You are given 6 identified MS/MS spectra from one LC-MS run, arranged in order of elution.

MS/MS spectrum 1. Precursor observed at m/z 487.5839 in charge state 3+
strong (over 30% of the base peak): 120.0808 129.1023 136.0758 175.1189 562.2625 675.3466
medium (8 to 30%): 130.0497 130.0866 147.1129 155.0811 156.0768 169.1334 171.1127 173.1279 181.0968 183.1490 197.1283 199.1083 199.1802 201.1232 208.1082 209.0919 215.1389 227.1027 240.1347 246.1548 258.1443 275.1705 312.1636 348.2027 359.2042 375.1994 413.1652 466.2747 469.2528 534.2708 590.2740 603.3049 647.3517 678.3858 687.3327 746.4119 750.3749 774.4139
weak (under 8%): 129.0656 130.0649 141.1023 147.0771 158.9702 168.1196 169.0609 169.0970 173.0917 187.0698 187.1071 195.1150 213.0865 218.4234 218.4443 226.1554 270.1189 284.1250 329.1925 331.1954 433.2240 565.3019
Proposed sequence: RFEELVPEGEKQ
Estimated confidence: high
Annotated peaks:
120.0808: Imm-F
129.0656: y1-H2O
130.0497: y1-NH3
147.0771: y1
208.1082: b3-H2O²⁺
258.1443: y2-NH3
275.1705: y2
284.1250: int(PEG)
413.1652: int(PEGE)
433.2240: b3
534.2708: a4
562.2625: b4
590.2740: y5
647.3517: a5
675.3466: b5
687.3327: y6
774.4139: b6

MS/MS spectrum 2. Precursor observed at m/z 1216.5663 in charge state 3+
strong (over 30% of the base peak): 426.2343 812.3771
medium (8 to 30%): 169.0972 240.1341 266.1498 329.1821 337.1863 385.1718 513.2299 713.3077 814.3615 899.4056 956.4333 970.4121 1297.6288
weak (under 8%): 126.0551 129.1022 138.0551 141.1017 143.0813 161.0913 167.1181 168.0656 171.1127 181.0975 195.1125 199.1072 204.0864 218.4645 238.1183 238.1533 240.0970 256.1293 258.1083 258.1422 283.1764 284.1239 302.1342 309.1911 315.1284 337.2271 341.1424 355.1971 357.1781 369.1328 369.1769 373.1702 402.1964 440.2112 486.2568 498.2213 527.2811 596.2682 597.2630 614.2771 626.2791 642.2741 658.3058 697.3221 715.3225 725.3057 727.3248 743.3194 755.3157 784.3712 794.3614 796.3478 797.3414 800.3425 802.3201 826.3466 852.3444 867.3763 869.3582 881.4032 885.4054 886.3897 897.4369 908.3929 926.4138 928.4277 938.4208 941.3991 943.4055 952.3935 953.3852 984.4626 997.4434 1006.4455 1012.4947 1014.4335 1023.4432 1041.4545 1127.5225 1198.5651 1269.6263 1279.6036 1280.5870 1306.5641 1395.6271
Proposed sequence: VAIDSPGKEDDAVPTGEQTEAAAPAAEEQENTPPAAA
Estimated confidence: fairly high
Annotated peaks:
143.0813: y2-H2O
161.0913: y2
171.1127: b2
238.1183: int(PTG-H2O)
240.1341: int(AAP)
256.1293: int(PTG)
266.1498: int(PPA)
283.1764: int(PGK)
284.1239: int(TEA-H2O)
302.1342: int(TEA)
315.1284: int(GEQ)
329.1821: y4
337.1863: int(PPAA)
355.1971: int(VPTG)
369.1769: int(PAAE)
373.1702: int(KED)
385.1718: int(PTGE)
426.2343: y5
486.2568: b5
498.2213: int(PAAEE)
513.2299: int(PTGEQ)
527.2811: y6
614.2771: int(PTGEQT)
626.2791: int(PAAEEQ)
642.2741: int(PGKEDD)
881.4032: y9-NH3
1012.4947: b10
1127.5225: b11
1198.5651: b12
1269.6263: a13
1297.6288: b13
1395.6271: y14

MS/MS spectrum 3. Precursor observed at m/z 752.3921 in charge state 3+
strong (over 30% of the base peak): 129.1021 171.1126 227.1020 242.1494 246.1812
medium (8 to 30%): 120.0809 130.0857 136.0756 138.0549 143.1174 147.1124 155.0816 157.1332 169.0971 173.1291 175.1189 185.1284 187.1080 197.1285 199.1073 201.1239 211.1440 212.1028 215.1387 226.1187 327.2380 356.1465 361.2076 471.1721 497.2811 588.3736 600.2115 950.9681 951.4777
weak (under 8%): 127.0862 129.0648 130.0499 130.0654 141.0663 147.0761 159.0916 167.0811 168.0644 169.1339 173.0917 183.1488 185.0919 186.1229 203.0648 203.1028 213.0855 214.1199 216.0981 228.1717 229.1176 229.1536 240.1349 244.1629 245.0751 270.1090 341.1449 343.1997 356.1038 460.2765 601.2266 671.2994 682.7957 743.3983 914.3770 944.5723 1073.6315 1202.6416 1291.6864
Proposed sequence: VAAIPEEDEVEEEKVKVDVK
Estimated confidence: high
Annotated peaks:
129.1021: y1-H2O
130.0857: y1-NH3
143.1174: a2
147.1124: y1
171.1126: b2
228.1717: y2-H2O
229.1536: y2-NH3
242.1494: b3
246.1812: y2
327.2380: int(VKV)
343.1997: y3-H2O
356.1465: int(PEE)
361.2076: y3
460.2765: y4
471.1721: int(PEED)
588.3736: y5
600.2115: int(PEEDE)
944.5723: y8
950.9681: y16²⁺
951.4777: y16²⁺ iso1

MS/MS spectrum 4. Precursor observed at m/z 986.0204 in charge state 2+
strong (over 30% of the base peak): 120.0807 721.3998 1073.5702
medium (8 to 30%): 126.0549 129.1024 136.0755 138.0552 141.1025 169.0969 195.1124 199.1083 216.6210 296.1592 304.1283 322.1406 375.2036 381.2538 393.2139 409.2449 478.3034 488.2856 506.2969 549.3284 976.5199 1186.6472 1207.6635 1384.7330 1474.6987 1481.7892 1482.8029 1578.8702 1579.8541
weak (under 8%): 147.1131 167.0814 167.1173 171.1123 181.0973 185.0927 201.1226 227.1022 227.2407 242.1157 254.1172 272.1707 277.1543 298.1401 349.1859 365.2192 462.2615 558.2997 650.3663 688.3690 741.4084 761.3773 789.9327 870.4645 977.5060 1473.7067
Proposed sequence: SSFAPPPTLPPSAPPPSAPR
Estimated confidence: fairly high
Annotated peaks:
120.0807: Imm-F
141.1025: int(AP-CO)
167.0814: int(PS-H2O)
167.1173: int(PP-CO)
169.0969: int(AP)
171.1123: int(PT-CO)
181.0973: int(PT-H2O)
185.0927: int(PS)
195.1124: int(PP)
199.1083: int(PT)
272.1707: y2
296.1592: int(PPT)
304.1283: b3-H2O
322.1406: b3
393.2139: int(PPPT)
409.2449: int(PPTL)
506.2969: int(PPPTL)
721.3998: y7
741.4084: y15²⁺
789.9327: y16²⁺
976.5199: y10
977.5060: prec-NH3²⁺
1073.5702: y11
1186.6472: y12
1384.7330: y14
1481.7892: y15
1482.8029: y15 iso1
1578.8702: y16

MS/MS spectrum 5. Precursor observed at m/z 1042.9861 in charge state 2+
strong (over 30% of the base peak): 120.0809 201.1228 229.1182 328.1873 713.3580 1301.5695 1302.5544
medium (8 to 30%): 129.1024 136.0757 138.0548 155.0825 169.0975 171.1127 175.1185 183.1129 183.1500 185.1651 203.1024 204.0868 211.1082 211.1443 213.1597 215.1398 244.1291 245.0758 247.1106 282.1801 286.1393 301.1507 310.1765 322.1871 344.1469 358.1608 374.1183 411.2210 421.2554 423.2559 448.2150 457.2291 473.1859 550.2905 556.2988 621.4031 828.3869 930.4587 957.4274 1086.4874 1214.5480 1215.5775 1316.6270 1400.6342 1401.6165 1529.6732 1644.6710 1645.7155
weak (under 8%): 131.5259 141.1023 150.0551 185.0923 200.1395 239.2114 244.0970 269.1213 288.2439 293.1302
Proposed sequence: EVVIDEVSQEEDYEVFR
Estimated confidence: high
Annotated peaks:
120.0809: Imm-F
136.0757: Imm-Y
175.1185: y1
185.1651: int(VI-CO)
201.1228: a2
211.1082: b2-H2O
213.1597: int(VI)
229.1182: b2
245.0758: int(DE)
310.1765: b3-H2O
322.1871: y2
328.1873: b3
344.1469: int(DEV)
358.1608: int(IDE)
374.1183: int(EED)
421.2554: y3
423.2559: b4-H2O
457.2291: int(VIDE)
550.2905: y4
556.2988: b5
713.3580: y5
828.3869: y6
957.4274: y7
1086.4874: y8
1214.5480: y9
1301.5695: y10
1400.6342: y11
1529.6732: y12

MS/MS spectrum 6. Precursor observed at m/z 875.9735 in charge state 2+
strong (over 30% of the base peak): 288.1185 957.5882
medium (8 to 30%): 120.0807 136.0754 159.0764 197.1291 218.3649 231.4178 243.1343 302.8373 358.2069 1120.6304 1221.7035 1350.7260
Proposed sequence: TGEIETYPLFLQAIR
Estimated confidence: fairly high
Annotated peaks:
120.0807: Imm-F
136.0754: Imm-Y
159.0764: b2
243.1343: int(EI)
288.1185: b3
957.5882: y8
1120.6304: y9
1221.7035: y10
1350.7260: y11

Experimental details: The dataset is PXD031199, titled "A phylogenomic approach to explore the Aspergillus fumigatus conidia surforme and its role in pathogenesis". Experimental condition: material: conidial surface peptides (trypsin shaving); medium: potato dextrose agar. Proteins were proteolysed with trypsin. Acquired on Q Exactive HF.